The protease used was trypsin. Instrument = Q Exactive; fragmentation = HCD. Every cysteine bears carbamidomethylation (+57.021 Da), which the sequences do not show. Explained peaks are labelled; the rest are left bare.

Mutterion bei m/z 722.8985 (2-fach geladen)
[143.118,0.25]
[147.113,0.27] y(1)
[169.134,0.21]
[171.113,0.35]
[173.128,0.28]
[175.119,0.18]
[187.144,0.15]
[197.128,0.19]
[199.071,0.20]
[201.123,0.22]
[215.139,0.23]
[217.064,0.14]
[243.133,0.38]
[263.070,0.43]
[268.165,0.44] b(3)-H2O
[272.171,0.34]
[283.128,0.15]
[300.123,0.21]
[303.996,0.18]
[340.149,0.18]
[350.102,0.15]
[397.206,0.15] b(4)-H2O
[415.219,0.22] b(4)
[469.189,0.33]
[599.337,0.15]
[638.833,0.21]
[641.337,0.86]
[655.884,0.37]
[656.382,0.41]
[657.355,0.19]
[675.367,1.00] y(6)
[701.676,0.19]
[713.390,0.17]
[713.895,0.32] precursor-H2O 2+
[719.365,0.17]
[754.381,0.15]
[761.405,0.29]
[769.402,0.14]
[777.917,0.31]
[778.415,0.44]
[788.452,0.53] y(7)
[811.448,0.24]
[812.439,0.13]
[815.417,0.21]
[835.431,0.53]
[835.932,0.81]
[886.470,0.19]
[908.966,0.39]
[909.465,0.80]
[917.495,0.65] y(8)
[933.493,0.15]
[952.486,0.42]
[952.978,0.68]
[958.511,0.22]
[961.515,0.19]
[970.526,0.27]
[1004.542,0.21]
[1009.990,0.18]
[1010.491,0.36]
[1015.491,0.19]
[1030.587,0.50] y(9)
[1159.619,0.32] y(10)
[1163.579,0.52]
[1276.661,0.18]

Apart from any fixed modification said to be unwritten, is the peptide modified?
Modifications to report: none.

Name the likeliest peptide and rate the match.
ATIELELPTTTQK
Assignment confidence: 99%

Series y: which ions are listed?
y1, y6, y7, y8, y9 and y10.

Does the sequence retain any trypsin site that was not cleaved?
The peptide contains none.

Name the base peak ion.
The peak at m/z 675.367 comes from y(6), that is, the last 6 residues (PTTTQK), charge 1+.